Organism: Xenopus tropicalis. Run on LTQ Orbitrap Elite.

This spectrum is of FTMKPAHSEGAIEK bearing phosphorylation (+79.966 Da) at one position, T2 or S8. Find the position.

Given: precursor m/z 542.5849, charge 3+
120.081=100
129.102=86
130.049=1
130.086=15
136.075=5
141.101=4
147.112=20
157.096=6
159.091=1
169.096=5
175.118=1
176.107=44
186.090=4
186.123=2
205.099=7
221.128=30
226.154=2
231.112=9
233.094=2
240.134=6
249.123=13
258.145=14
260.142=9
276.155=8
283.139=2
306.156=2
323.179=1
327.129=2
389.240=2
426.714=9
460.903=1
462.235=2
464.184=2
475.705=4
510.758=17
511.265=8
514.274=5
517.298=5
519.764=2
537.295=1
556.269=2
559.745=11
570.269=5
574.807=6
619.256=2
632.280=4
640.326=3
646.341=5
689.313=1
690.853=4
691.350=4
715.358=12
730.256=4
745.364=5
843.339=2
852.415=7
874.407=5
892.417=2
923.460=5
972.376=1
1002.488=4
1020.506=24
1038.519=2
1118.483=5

Looking at b2 at 249.123, y10++ at 559.745 and y10 at 1118.483, the match is with S8, not with T2. S8 bears the modification, and the peptide is FTMKPAHS(+79.97)EGAIEK.

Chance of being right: 99%
Ion assignments:
y1 147.112
y2 276.155
y3 389.240
y5 517.298
y6 646.341
y8++ 475.705
y10 1118.483
y10++ 559.745
y12++ 689.313
b2 249.123
b11++ 619.256
y1-H2O 129.102
y1-NH3 130.086
y2-H2O 258.145
y7-H3PO4 715.358
y8-H3PO4 852.415
y8-H3PO4++ 426.714
y9-H3PO4 923.460
y9-H3PO4++ 462.235
y10-H3PO4 1020.506
y10-H3PO4++ 510.758
y11-H3PO4++ 574.807
y12-H3PO4++ 640.326
y13-H3PO4++ 690.853
b2-H2O 231.112
b11-H3PO4++ 570.269
a2 221.128
internal PA-CO 141.101
internal PA 169.096
internal TM-CO 205.099
internal KP 226.154
internal TM 233.094
internal MK 260.142
internal PAH 306.156
Imm-F 120.081
y10-H3PO4++ isotope 511.265
y13-H3PO4++ isotope 691.350